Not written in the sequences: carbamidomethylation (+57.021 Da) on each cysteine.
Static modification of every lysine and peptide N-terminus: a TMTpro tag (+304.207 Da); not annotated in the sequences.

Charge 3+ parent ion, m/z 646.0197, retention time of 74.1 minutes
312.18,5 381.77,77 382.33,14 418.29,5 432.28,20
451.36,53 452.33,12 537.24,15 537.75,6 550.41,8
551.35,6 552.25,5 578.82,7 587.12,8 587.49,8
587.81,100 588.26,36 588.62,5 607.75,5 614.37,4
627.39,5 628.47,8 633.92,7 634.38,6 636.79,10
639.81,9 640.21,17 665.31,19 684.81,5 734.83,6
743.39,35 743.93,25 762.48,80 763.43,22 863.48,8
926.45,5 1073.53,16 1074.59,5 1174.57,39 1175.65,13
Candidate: FVASCGFTPDVK (0.99)
Elemental formula: C76[13C]14H140N16[15N]4O24S
Intensity explained: 71%
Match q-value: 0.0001
Protein: Transducin beta-like protein 2 (TBL2, Q9Y4P3)
Neutral mass: 1935.037 Da
Identified fragments: 451.36: y1 | 550.41: y2 | 665.31: y3 | 762.48: y4 | 381.77: y4++ | 863.48: y5 | 432.28: y5++ | 614.37: y8++ | 926.45: b6 | 1073.53: b7 | 537.24: b7++ | 1174.57: b8 | 587.81: b8++ | 636.79: b9++ | 578.82: b8-H2O++ | 627.39: b9-H2O++ | 640.21: p-H2O+++ | 763.43: y4 isotope | 1074.59: b7 isotope | 1175.65: b8 isotope

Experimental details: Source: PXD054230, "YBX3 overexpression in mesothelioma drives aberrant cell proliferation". The material is from Homo sapiens. Recorded for this sample: material: cultured cells; mixed conditions: mesothelioma patient-derived cell lines 7T, 8T, 13T and healthy primary control cells. Enzymatic digestion was performed using trypsin. MS/MS on Orbitrap Fusion Lumos, fragmentation by CID. The fragment scans are low resolution (about ±0.5 m/z).